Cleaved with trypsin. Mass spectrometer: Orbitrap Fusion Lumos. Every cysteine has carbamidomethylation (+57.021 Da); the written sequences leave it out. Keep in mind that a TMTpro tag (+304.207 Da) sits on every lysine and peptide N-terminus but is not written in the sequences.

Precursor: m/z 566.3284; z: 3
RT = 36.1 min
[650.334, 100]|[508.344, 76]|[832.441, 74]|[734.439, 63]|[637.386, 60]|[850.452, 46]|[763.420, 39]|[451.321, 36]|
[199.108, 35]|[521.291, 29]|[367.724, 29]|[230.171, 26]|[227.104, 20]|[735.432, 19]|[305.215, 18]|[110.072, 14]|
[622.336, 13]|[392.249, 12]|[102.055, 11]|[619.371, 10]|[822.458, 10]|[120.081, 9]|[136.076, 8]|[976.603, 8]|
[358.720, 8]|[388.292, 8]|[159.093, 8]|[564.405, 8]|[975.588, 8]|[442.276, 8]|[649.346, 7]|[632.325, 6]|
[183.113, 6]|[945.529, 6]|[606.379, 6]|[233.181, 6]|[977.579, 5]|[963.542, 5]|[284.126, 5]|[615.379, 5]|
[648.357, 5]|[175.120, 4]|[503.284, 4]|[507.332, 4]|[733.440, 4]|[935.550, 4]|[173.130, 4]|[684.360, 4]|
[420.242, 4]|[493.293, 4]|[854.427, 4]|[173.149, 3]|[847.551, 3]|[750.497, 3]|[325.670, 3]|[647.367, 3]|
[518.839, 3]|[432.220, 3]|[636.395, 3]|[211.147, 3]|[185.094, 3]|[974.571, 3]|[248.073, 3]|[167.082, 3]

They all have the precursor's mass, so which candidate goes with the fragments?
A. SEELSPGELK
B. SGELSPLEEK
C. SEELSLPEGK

Best fit: C

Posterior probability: 99%
Explained peaks: 451.321 = y1; 508.344 = y2; 637.386 = y3; 734.439 = y4; 367.724 = y4++; 392.249 = b1; 521.291 = b2; 650.334 = b3; 763.420 = b4; 850.452 = b5; 963.542 = b6; 619.371 = y3-H2O; 358.720 = y4-H2O++; 503.284 = b2-H2O; 632.325 = b3-H2O; 832.441 = b5-H2O; 945.529 = b6-H2O; 493.293 = a2; 622.336 = a3; 822.458 = a5; 199.108 = int PE-CO; 211.147 = int LP; 227.104 = int PE; 284.126 = int PEG; 102.055 = E immonium; 305.215 = cleaved tag